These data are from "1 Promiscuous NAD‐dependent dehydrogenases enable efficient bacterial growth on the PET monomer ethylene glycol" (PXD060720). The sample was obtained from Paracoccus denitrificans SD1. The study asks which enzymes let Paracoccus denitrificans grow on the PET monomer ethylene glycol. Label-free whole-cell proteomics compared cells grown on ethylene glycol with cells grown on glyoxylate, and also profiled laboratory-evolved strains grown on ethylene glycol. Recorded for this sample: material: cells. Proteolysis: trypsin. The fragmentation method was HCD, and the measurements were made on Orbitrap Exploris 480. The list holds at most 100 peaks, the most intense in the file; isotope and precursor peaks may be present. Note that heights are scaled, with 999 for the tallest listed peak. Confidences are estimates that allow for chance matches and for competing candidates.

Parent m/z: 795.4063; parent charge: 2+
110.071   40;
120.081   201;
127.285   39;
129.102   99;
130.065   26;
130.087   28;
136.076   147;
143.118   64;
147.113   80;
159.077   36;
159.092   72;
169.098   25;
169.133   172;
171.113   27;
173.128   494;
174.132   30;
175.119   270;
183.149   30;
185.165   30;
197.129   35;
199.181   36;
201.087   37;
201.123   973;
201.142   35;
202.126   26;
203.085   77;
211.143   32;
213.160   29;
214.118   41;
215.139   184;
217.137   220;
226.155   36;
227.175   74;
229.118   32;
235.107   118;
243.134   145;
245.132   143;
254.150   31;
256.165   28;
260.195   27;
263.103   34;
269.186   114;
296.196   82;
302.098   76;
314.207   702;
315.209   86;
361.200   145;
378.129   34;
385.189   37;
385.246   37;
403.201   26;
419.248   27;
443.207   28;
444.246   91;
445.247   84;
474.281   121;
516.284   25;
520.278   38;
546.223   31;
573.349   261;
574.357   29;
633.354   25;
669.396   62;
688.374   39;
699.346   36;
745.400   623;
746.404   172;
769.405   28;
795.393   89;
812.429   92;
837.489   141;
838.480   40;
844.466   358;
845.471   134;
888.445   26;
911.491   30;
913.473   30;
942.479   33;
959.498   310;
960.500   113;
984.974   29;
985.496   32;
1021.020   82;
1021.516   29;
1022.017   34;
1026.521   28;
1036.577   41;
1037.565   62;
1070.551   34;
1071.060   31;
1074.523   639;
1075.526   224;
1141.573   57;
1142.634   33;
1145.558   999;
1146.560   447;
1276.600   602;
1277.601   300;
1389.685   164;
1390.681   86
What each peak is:
  175.119 y1 +R
  361.200 y2 +W
  474.281 y3 +I
  573.349 y4 +V
  688.374 y5 +D
  745.400 y6 +G
  844.466 y7 +V
  959.498 y8 +D
  1074.523 y9 +D
  1145.558 y10 +A
  1276.600 y11 +M
  1389.685 y12 +L
  201.123 b2 +SL
  314.207 b3 +L
  516.284 b5 +MA
  296.196 b3-18
  173.128 a2
  185.165 int. VI-28
  199.181 int. LL-28
  203.085 int. MA
  213.160 int. VI
  217.137 int. LM-28
  227.175 int. LL
  245.132 int. LM
  302.098 int. ADD
  159.092 immonium W
  174.132 a2 13C
  202.126 b2 13C
  315.209 b3 13C
  574.357 y4 13C
  746.404 y6 13C
  845.471 y7 13C
  960.500 y8 13C
  1075.526 y9 13C
  1146.560 y10 13C
  1277.601 y11 13C
  1390.681 y12 13C
Sequence: SLLMADDVGDVIWR
How sure: 0.99
Lower-ranked matches: none close
Theoretical neutral mass: 1588.7919 Da; Error: +3.8 ppm; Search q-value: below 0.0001; Source protein: Putative L-sorbosone dehydrogenase (Pden_1949, A1B3E7); Location: 412-425; Organism: Paracoccus denitrificans